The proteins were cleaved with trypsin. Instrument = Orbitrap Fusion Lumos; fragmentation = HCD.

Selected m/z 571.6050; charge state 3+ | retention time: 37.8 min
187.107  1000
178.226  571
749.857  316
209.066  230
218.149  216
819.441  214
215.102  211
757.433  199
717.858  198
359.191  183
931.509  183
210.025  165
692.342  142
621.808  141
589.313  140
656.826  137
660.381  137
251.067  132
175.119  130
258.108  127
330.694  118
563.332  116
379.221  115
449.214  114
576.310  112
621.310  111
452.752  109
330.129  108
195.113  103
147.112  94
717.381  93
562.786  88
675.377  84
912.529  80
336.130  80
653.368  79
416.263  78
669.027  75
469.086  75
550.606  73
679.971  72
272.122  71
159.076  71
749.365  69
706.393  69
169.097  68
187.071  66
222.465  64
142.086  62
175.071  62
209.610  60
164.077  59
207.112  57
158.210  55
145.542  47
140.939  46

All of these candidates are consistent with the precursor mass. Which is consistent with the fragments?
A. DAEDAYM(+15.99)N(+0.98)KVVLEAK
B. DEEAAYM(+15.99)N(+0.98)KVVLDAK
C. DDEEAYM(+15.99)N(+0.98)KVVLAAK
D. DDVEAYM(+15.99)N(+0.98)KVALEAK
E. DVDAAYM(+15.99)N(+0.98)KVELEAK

Chosen: E (DVDAAYM(+15.99)N(+0.98)KVELEAK).

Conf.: 95%
Interpreted peaks: 147.11: y1, 218.15: y2, 589.31: y5, 931.51: y8, 621.31: y10 2+, 656.83: y11 2+, 692.34: y12 2+, 749.86: y13 2+, 215.10: b2, 330.13: b3, 717.86: y13-CH4SO 2+, 187.11: a2, 258.11: int DAA, 621.81: y10 2+ isotope